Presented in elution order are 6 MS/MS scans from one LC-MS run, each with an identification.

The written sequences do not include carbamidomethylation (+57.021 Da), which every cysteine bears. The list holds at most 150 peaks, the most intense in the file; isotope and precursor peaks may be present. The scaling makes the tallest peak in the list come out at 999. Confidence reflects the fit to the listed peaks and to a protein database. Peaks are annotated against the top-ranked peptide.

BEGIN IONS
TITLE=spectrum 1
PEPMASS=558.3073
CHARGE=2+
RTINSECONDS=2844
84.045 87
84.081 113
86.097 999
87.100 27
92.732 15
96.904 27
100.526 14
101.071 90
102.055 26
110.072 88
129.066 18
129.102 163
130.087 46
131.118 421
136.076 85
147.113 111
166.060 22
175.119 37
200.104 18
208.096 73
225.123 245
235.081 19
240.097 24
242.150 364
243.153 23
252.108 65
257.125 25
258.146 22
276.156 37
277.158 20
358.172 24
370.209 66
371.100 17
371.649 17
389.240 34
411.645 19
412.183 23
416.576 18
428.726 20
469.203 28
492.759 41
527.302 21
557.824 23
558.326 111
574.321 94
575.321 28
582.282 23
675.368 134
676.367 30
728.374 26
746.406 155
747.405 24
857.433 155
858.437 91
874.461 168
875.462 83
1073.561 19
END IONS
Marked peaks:
y1 +K 147.113
y2 +E 276.156
y3 +L 389.240
y5 +GQ 574.321
y6 +T 675.368
y7 +A 746.406
y8 +Q 874.461
b2 +LQ 242.150
b3 +Q 370.209
y1-18 129.102
y1-17 130.087
y2-18 258.146
y8-17 857.433
y8-18^2 428.726
y9-18^2 492.759
b2-17 225.123
b6-17 582.282
int(QA) 200.104
int(QQ) 257.125
int(QATG) 358.172
E-18 immonium 84.045
K-17 immonium 84.081
L/I immonium 86.097
Q immonium 101.071
E immonium 102.055
L/I immonium M+1 87.100
b2 M+1 243.153
y5 M+1 575.321
y6 M+1 676.367
y7 M+1 747.405
y8-17 M+1 858.437
y8 M+1 875.462
Ranked matches:
#1 LQQATGQLEK (almost certain)

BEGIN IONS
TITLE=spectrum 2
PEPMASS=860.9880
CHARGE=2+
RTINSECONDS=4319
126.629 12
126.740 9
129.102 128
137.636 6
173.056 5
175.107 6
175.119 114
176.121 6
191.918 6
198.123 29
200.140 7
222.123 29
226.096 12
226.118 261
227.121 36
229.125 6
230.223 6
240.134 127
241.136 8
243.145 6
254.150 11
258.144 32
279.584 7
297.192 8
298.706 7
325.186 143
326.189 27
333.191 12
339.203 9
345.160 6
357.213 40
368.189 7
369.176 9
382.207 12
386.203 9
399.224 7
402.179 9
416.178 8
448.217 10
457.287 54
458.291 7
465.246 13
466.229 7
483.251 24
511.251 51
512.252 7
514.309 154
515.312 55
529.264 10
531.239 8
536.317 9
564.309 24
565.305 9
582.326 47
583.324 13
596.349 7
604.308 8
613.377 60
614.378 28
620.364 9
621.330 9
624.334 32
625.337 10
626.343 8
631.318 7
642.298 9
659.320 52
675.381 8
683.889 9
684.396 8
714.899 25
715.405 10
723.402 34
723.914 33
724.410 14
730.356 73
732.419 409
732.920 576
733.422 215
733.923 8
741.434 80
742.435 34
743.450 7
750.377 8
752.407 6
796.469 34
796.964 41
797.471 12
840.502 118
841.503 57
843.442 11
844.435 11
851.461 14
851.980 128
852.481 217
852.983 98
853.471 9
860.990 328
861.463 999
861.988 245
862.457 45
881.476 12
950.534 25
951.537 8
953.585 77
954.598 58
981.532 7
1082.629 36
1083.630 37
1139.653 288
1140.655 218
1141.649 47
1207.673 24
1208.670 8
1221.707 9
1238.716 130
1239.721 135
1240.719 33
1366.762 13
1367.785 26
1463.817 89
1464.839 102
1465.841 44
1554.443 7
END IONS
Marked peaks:
y1 +R 175.119
y4 +PGK 457.287
y5 +G 514.309
y6 +V 613.377
y7 +Q 741.434
y8 +V 840.502
y9 +I 953.585
y10 +E 1082.629
y11 +G 1139.653
y12 +V 1238.716
y13 +Q 1366.762
y13^2 683.889
y14 +P 1463.817
y14^2 732.419
y15^2 +K 796.469
b2 +EK 258.144
b4 +PQ 483.251
b5 +V 582.326
b8 +GEI 881.476
b11 +VQV 1207.673
y6-17 596.349
y12-17 1221.707
y13-17^2 675.381
y14-18^2 723.402
y14-17^2 723.914
b2-18 240.134
b4-18 465.246
b4-17 466.229
b5-18 564.309
b5-17 565.305
b6-18 621.330
b7-18 750.377
b12-17^2 624.334
a8 853.471
prec-18^2 851.980
prec-17^2 852.481
prec^2 860.990
int(PQ-28) 198.123
int(PQ) 226.118
int(VGP) 254.150
int(PQV) 325.186
int(PQVG) 382.207
int(VGEI) 399.224
int(PQVGE) 511.251
y1 M+1 176.121
int(PQ) M+1 227.121
b2-18 M+1 241.136
int(PQV) M+1 326.189
y4 M+1 458.291
int(PQVGE) M+1 512.252
y5 M+1 515.312
b5 M+1 583.324
y6 M+1 614.378
y13^2 M+1 684.396
y14-17^2 M+1 724.410
y14^2 M+1 732.920
y14^2 M+2 733.422
y14^2 M+3 733.923
y7 M+1 742.435
y15^2 M+1 796.964
y15^2 M+2 797.471
y8 M+1 841.503
prec-17^2 M+1 852.983
y10 M+1 1083.630
y11 M+1 1140.655
y11 M+2 1141.649
b11 M+1 1208.670
y12 M+1 1239.721
y12 M+2 1240.719
Ranked matches:
#1 EKPQVGEIVQVGPGKR (almost certain)

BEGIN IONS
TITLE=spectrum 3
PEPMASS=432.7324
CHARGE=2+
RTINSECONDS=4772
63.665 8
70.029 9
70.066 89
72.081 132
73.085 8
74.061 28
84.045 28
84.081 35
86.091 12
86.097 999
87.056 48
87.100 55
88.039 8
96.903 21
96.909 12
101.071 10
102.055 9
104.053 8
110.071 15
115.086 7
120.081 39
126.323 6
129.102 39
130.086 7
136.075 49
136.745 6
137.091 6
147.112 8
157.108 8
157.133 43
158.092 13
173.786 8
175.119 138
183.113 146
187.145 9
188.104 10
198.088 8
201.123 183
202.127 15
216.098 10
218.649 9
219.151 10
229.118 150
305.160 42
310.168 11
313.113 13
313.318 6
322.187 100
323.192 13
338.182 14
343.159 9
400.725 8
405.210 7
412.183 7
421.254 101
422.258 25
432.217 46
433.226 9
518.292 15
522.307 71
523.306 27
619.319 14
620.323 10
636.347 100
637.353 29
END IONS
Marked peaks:
y1 +R 175.119
y2 +F 322.187
y3 +V 421.254
y4 +T 522.307
y5 +N 636.347
b2 +LD 229.118
b3 +N 343.159
y1-18 157.108
y1-17 158.092
y2-17 305.160
y5-17 619.319
y5-17^2 310.168
a2 201.123
int(NT-28) 188.104
int(NT-18) 198.088
int(NT) 216.098
V immonium 72.081
T immonium 74.061
L/I immonium 86.097
N immonium 87.056
D immonium 88.039
F immonium 120.081
V immonium M+1 73.085
L/I immonium M+1 87.100
a2 M+1 202.127
y2 M+1 323.192
y3 M+1 422.258
y4 M+1 523.306
y5-17 M+1 620.323
y5 M+1 637.353
Ranked matches:
#1 LDNTVFR (almost certain)

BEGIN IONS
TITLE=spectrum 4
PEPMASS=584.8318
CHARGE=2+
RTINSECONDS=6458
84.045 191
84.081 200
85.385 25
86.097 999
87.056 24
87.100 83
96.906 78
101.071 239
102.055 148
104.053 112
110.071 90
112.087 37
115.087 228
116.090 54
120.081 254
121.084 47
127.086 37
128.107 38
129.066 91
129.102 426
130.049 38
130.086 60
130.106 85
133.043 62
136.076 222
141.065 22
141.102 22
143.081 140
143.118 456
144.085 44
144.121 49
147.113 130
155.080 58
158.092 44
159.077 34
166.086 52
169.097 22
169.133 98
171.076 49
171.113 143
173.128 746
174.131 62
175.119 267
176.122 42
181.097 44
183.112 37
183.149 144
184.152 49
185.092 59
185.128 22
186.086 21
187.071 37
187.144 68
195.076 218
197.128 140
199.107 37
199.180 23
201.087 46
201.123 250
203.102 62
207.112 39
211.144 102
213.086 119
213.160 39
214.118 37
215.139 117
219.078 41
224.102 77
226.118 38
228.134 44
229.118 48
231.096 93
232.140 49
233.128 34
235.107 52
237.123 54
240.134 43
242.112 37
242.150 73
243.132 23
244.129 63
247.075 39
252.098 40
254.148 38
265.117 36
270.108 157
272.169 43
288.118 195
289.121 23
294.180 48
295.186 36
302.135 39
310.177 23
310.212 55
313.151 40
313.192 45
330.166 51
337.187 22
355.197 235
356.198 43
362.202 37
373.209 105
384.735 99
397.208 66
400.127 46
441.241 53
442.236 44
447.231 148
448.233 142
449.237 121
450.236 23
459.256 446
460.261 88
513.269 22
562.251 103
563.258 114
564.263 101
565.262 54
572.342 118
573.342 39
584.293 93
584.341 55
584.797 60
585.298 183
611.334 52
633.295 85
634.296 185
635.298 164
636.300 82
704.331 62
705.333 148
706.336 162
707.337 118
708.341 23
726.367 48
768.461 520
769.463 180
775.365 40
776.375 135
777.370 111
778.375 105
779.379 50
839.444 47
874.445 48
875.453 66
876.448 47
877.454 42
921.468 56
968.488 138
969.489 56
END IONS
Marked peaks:
y1 +K 147.113
y3 +SQ 362.202
y4 +P 459.256
y5 +L 572.342
y7 +PV 768.461
y7^2 384.735
b2 +ET 231.096
b3 +G 288.118
y1-18 129.102
y1-17 130.086
y4-18 441.241
y4-17 442.236
b2-18 213.086
b3-18 270.108
a1 102.055
a2 203.102
int(IPV) 310.212
int(PSQ) 313.151
E-18 immonium 84.045
K-17 immonium 84.081
L/I immonium 86.097
Q immonium 101.071
L/I immonium M+1 87.100
y1-18 M+1 130.106
b3 M+1 289.121
y4 M+1 460.261
y5 M+1 573.342
y7 M+1 769.463
Ranked matches:
#1 ETGIPVLPSQK (almost certain)
Probable co-eluting peptide: TVEIDTLSYK (2+), giving b2 201.123, y2 310.177, b3 330.166, y3 397.208, y6 726.367, y7 839.444, y8 968.488

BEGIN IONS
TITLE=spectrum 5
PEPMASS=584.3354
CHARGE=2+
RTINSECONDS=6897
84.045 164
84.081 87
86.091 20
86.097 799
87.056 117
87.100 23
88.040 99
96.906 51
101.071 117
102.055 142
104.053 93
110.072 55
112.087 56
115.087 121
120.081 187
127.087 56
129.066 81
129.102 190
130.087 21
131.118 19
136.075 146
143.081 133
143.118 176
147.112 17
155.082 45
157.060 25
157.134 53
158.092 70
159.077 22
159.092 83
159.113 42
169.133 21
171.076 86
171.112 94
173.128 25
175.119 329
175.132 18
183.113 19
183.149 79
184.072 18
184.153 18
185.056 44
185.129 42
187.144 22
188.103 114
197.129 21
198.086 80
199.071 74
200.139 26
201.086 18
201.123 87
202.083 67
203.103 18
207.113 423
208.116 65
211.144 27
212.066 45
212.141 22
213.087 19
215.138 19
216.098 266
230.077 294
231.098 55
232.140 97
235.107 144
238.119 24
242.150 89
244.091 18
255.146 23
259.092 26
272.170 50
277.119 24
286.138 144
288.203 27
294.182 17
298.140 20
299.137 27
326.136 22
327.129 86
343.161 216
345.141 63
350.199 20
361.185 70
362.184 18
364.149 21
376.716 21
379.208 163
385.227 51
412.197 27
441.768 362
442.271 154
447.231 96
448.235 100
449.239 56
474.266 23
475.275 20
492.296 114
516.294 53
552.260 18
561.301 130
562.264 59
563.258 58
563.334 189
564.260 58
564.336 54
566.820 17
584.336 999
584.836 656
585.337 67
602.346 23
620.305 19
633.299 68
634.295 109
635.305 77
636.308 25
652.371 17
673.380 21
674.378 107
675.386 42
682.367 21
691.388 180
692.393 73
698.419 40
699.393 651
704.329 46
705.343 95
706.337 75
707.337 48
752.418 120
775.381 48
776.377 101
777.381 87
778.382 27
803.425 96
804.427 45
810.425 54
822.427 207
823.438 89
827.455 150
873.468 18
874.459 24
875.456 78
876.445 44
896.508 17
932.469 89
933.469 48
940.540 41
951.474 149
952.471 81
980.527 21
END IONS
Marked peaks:
y1 +R 175.119
y2 +P 272.170
y4 +PF 516.294
y6^2 +PR 385.227
y7^2 +L 441.768
b2 +GI 171.112
b3 +D 286.138
b6 +LPR 652.371
b8 +PF 896.508
y1-17 158.092
y2-17 255.146
y6-17 752.418
y6-17^2 376.716
y8-17 980.527
a2 143.118
prec^2 584.336
L/I immonium 86.097
D immonium 88.040
R-17 immonium 112.087
F immonium 120.081
L/I immonium M+1 87.100
y7^2 M+1 442.271
prec^2 M+1 584.836
prec^2 M+2 585.337
Ranked matches:
#1 GIDLPRPFPR (highly likely)
Probable co-eluting peptide: NDIQPWQLR (2+), giving b2 230.077, y2 288.203, b3 343.161, y5 699.393, y6 827.455, y7 940.540

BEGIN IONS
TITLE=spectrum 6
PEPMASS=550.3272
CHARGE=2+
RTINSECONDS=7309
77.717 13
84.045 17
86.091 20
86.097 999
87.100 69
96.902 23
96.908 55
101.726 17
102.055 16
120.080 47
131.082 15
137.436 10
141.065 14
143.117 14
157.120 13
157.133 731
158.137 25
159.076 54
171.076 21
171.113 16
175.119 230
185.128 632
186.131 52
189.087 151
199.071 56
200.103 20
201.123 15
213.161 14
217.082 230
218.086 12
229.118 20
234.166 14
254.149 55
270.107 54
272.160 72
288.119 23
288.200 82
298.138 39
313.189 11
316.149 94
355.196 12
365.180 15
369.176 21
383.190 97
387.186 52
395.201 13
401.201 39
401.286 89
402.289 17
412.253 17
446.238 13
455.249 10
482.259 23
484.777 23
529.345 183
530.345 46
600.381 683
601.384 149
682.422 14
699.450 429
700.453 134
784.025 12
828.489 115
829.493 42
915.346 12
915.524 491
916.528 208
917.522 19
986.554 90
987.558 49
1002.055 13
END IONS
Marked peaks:
y1 +R 175.119
y2 +L 288.200
y3 +I 401.286
y4 +Q 529.345
y5 +A 600.381
y6 +V 699.450
y7 +E 828.489
y8 +S 915.524
y9 +A 986.554
b2 +LA 185.128
b3 +S 272.160
b4 +E 401.201
y6-17 682.422
y9-18^2 484.777
b3-18 254.149
b4-18 383.190
b5-18 482.259
a2 157.133
int(AS-28) 131.082
int(AS-18) 141.065
int(VA-28) 143.117
int(AS) 159.076
int(VA) 171.113
int(SE-28) 189.087
int(SE-18) 199.071
int(AQ) 200.103
int(EV-28) 201.123
int(SE) 217.082
int(EV) 229.118
int(ASE-18) 270.107
int(ASE) 288.119
int(SEV-18) 298.138
int(AQI) 313.189
int(SEV) 316.149
int(ASEV) 387.186
int(VAQI) 412.253
E-18 immonium 84.045
L/I immonium 86.097
E immonium 102.055
L/I immonium M+1 87.100
a2 M+1 158.137
b2 M+1 186.131
int(SE) M+1 218.086
y3 M+1 402.289
y4 M+1 530.345
y5 M+1 601.384
y6 M+1 700.453
y7 M+1 829.493
y8 M+1 916.528
y9 M+1 987.558
Ranked matches:
#1 LASEVAQILR (almost certain)

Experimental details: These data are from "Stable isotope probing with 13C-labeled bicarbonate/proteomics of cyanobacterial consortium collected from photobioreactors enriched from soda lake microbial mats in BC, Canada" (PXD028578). Conditions of this sample: organism: cyanobacterial consortium (Candidatus Phormidium alkaliphilum with heterotrophic bacteria); material: cell pellet; treatment: 13C-bicarbonate (2% 13C); setting: stirred photobioreactor, 16:8 h light:dark. Enzymatic digestion was performed using trypsin. Instrument: Q Exactive; fragmentation: HCD.